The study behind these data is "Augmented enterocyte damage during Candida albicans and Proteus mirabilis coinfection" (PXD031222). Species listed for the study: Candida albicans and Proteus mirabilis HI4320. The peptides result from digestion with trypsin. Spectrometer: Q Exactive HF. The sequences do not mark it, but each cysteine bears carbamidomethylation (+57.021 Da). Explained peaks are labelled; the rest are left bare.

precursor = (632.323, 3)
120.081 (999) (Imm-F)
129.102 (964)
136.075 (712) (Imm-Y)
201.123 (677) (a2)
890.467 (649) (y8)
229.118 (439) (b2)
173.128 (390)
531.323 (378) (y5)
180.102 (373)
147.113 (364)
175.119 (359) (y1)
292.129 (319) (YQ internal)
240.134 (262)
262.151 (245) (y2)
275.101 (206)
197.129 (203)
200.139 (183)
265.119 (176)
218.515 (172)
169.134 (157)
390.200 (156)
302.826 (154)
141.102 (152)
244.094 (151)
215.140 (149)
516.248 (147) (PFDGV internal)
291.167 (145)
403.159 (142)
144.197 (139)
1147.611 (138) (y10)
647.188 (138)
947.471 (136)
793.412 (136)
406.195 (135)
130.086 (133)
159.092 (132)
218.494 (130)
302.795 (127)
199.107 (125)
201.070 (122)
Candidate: VEEYQVEKPFDGVISR
Estimated confidence: 0.90
Modifications: none
Molecular formula: C85H131N21O28
Calculated mass: 1893.9472 Da
Backbone bonds with an ion: 6 of 15
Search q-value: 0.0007
Protein: Ribosomal RNA small subunit methyltransferase G (gidB, B4F0D9)
Residues whose order the peaks leave open: V1-E2, E3-V6, E7-K8, P9-D11, G12-I14